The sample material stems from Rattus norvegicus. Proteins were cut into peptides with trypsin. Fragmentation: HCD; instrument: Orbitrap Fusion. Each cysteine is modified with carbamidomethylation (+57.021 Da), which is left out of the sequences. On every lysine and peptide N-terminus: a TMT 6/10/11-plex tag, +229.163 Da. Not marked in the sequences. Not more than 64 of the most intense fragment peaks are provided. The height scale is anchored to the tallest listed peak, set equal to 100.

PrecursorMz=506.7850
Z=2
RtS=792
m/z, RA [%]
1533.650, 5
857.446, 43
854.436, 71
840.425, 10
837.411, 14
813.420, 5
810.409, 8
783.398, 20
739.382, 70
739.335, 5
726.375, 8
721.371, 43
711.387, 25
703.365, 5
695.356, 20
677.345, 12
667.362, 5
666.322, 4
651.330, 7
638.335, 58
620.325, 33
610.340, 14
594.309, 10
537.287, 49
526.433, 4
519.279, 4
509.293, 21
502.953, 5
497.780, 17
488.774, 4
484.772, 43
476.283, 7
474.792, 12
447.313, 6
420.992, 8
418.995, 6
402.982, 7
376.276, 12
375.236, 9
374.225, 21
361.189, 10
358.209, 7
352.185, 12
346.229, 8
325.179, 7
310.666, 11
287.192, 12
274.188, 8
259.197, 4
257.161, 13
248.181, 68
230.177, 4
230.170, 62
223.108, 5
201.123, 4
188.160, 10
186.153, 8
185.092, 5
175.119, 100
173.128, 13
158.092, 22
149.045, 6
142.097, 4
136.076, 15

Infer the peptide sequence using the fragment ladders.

The precursor at m/z 506.7850, charge 2+, has a neutral mass of 1011.555 Da.

Take water plus a proton (19.018) as the start and read the y series from the C-terminus:
y1 175.119: +156.101 = R
y2 274.188: +99.069 = V
y3 375.236: +101.048 = T
y4 476.283: +101.047 = T
y6 726.375: +250.092 = possibly S + Y (order not shown)
The whole peptide (MH+) lies 286.19 above the last y ion, matching G with the terminal +229.16

Series: b; read from: N-terminus; start: a proton (1.007):
b1 287.192: +286.185 = G with the terminal +229.16
b2 374.225: +87.033 = S
b3 537.287: +163.062 = Y
b4 638.335: +101.048 = T
b5 739.382: +101.047 = T
Interval from the last b ion to the full peptide (MH+ less H2O): 255.17 = possibly R + V (order not shown)

The peptide assignment is GSYTTVR, for which the calculated mass is 1011.555 Da.

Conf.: almost certain
Annotation: 136.076 (imm(Y)), 158.092 (y1-NH3+), 173.128 (int TV-CO), 175.119 (y1+), 201.123 (int TV), 230.170 (tag ion), 257.161 (y2-NH3+), 259.197 (a1+), 274.188 (y2+), 287.192 (b1+), 346.229 (a2+), 358.209 (y3-NH3+), 374.225 (b2+), 375.236 (y3+), 476.283 (y4+), 497.780 (p-H2O++), 509.293 (a3+), 519.279 (b3-H2O+), 537.287 (b3+), 610.340 (a4+), 620.325 (b4-H2O+), 638.335 (b4+), 711.387 (a5+), 721.371 (b5-H2O+), 726.375 (y6+), 739.382 (b5+)